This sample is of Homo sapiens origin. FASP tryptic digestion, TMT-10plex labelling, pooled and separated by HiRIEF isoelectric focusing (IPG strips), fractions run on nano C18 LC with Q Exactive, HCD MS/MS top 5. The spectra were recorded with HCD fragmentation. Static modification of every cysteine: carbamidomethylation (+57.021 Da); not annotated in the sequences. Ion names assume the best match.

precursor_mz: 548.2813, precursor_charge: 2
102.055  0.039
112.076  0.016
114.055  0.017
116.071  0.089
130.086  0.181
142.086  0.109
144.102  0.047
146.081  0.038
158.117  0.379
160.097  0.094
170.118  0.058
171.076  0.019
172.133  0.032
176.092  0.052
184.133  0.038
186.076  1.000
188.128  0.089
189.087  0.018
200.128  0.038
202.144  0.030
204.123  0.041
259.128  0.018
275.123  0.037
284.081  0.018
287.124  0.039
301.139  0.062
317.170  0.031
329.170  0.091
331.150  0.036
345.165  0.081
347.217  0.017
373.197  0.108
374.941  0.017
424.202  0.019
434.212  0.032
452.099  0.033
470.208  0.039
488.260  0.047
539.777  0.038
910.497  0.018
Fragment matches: y1-NH3 130.086 | a2 345.165
Putative IDs:
1. WWPRQHGK as its M+1 isotope [tentative]
2. WWPRQ[+0.9840]HGK [doubtful]
Either deamidation, or the instrument picked a heavier isotope.